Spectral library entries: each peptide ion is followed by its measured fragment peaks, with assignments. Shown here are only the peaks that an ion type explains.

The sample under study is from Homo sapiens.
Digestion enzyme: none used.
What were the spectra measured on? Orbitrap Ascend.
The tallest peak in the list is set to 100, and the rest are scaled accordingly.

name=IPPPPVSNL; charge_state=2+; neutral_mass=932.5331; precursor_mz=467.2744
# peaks
(132.102;100) y1
(183.150;40) a2
(211.144;22) b2
(229.118;22) y2-NH3
(246.146;24) y2
(308.198;21) b3
(316.151;30) y3-NH3
(391.235;57) PPPV internal
(405.250;66) b4
(488.289;52) PPPPV internal
(502.304;42) b5
(592.310;23) PPPVSN internal
(601.373;71) b6
(626.354;25) y6
(670.391;24) b7-H2O
(723.403;30) y7
(802.451;62) b8
(803.427;44) y8-NH3
Reliability: 0.98